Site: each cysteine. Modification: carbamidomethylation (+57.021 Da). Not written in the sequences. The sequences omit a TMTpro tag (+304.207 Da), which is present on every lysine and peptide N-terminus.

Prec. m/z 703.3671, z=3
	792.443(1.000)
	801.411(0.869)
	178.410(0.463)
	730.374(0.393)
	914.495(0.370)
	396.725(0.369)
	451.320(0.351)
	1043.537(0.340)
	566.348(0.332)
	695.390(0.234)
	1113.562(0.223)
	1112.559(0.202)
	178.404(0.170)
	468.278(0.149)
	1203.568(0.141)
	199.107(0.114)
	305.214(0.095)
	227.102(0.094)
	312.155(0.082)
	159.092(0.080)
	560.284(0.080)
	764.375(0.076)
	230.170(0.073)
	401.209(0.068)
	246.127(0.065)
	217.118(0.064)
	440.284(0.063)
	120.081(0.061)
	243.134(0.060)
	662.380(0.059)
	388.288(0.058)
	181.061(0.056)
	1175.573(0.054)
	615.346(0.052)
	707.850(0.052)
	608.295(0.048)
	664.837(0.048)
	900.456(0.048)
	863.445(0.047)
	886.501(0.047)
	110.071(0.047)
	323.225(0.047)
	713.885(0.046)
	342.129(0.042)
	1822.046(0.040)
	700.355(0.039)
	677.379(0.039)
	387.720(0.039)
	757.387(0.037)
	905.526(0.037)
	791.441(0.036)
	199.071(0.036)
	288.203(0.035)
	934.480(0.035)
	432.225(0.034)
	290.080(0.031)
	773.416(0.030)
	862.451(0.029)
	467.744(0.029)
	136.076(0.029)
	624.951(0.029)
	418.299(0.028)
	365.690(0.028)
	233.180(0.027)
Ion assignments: 451.32 is y(1) +K; 566.35 is y(2) +D; 695.39 is y(3) +E; 792.44 is y(4) +P; 396.73 is y(4)^2; 905.53 is y(5) +L; 468.28 is b(1) +Y; 615.35 is b(2) +F; 730.37 is b(3) +D; 801.41 is b(4) +A; 914.50 is b(5) +L; 1043.54 is b(6) +E; 1203.57 is b(7) +C; 677.38 is y(3)-H2O; 387.72 is y(4)-H2O^2; 440.28 is a(1); 773.42 is a(4); 886.50 is a(5); 1175.57 is a(7); 199.11 is int(PE-CO); 227.10 is int(PE); 243.13 is int(LE); 290.08 is int(EC); 342.13 is int(PED); 120.08 is imm. F; 136.08 is imm. Y; 305.21 is intact tag
Assignment: YFDALECLPEDK [very strong]
Modified residues: only the fixed ones
Monoisotopic mass: 2107.0793 Da
Error: +0.1 ppm
Cleavages seen: 11 of 11
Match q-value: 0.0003
Protein: Ubiquitin-like modifier-activating enzyme 1 (UBA1, P22314)
Protein's organism: Homo sapiens
Measured neutral mass: 2107.079 Da
Order not shown by the fragments: none

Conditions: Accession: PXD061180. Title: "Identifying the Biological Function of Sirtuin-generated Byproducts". organism=Homo sapiens. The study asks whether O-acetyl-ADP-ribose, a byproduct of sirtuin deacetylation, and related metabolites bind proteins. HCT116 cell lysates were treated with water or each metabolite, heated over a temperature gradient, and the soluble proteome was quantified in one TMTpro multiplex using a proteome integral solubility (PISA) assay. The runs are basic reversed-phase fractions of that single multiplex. The sample: strain: HCT116; material: cell lysate; extract: soluble fraction after 48-58 °C heat gradient; multiplexed treatments: water control, O-acetyl-ADP-ribose, ADP-ribose, nicotinamide, NAD, AMP (1 mM each). Protease used: trypsin. Run on Orbitrap Fusion Lumos, fragmented with HCD.